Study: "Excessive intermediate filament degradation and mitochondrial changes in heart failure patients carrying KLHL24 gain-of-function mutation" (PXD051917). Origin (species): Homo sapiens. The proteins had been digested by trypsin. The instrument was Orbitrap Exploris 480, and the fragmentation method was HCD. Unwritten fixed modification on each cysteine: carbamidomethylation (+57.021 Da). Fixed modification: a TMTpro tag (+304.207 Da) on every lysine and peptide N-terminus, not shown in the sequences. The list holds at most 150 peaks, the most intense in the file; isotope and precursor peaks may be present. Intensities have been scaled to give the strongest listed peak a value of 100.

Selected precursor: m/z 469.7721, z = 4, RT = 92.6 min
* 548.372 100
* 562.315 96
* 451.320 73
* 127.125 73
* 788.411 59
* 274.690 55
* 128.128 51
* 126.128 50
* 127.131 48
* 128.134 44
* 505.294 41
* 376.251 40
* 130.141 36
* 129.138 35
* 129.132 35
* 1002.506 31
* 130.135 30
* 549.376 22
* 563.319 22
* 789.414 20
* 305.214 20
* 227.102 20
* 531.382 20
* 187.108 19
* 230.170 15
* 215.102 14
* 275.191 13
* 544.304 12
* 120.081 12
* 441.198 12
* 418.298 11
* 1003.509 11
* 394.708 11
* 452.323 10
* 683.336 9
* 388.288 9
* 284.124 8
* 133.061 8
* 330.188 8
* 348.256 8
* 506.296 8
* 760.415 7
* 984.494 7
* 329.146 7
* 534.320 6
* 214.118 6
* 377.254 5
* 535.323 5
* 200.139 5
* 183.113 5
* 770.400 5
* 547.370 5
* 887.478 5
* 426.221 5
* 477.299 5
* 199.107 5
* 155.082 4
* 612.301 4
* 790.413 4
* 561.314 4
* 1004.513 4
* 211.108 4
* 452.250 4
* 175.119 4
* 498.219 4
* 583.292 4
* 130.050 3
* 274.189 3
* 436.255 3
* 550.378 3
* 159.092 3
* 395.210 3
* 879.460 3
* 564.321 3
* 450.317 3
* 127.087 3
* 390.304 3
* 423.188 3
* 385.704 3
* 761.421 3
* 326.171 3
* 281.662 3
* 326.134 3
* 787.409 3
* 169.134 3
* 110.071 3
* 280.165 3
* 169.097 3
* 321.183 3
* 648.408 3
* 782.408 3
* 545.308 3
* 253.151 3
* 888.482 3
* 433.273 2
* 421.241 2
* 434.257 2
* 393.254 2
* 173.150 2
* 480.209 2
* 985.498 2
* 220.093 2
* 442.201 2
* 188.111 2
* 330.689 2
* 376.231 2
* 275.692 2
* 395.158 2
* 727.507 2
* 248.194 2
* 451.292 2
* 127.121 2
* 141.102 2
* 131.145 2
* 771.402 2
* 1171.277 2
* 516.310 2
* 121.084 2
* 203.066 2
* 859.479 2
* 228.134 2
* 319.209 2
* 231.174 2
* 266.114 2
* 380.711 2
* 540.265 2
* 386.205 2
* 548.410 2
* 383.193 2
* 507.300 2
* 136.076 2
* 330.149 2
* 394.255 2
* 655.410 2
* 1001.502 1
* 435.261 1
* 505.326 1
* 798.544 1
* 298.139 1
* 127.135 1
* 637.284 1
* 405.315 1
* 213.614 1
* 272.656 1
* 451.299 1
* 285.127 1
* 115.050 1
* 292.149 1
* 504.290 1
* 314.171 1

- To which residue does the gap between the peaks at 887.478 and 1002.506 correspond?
  The step is 115.028; aspartate (D) has residue mass 115.027 and matches it.

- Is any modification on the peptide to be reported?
  No, none.

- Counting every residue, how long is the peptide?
  Residues: 12.

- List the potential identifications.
  AEGPEVDVNLPK (confidence 99%)

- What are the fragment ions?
  m/z 451.320: y1
m/z 548.372: y2
m/z 274.690: y2++
m/z 376.251: b1
m/z 505.294: b2
m/z 562.315: b3
m/z 788.411: b5
m/z 887.478: b6
m/z 1002.506: b7
m/z 544.304: b3-H2O
m/z 770.400: b5-H2O
m/z 984.494: b7-H2O
m/z 348.256: a1
m/z 477.299: a2
m/z 534.320: a3
m/z 760.415: a5
m/z 859.479: a6
m/z 127.087: int(GP-CO)
m/z 155.082: int(GP)
m/z 187.108: int(VD-CO)
m/z 199.107: int(PE-CO)
m/z 200.139: int(NL-CO)
m/z 214.118: int(VN)
m/z 215.102: int(VD)
m/z 227.102: int(PE)
m/z 228.134: int(NL)
m/z 266.114: int(EGP-H2O)
m/z 284.124: int(EGP)
m/z 314.171: int(VDV)
m/z 326.171: int(PEV)
m/z 329.146: int(DVN)
m/z 383.193: int(GPEV)
m/z 441.198: int(PEVD)
m/z 540.265: int(PEVDV)
m/z 305.214: whole tag
m/z 126.128: reporter ion
m/z 127.121: reporter ion
m/z 127.125: reporter ion
m/z 127.131: reporter ion
m/z 127.135: reporter ion
m/z 128.128: reporter ion
m/z 128.134: reporter ion
m/z 129.132: reporter ion
m/z 129.138: reporter ion
m/z 130.135: reporter ion
m/z 130.141: reporter ion
m/z 131.145: reporter ion
m/z 188.111: int(VD-CO) isotope
m/z 275.191: y2++ isotope
m/z 275.692: y2++ 2nd isotope
m/z 285.127: int(EGP) isotope
m/z 330.149: int(DVN) isotope
m/z 377.254: b1 isotope
m/z 442.201: int(PEVD) isotope
m/z 452.323: y1 isotope
m/z 506.296: b2 isotope
m/z 507.300: b2 2nd isotope
m/z 545.308: b3-H2O isotope
m/z 549.376: y2 isotope
m/z 550.378: y2 2nd isotope
m/z 563.319: b3 isotope
m/z 564.321: b3 2nd isotope
m/z 761.421: a5 isotope
m/z 771.402: b5-H2O isotope
m/z 789.414: b5 isotope
m/z 790.413: b5 2nd isotope
m/z 888.482: b6 isotope
m/z 985.498: b7-H2O isotope
m/z 1003.509: b7 isotope
m/z 1004.513: b7 2nd isotope
Probable second peptide in the scan: ILPVAWHNR/3 at m/z 470.62, with y1 175.119, y3 426.221, b2 531.382, y4 612.301, y5 683.336, b4 727.507, y6 782.408, b5 798.544, y7 879.460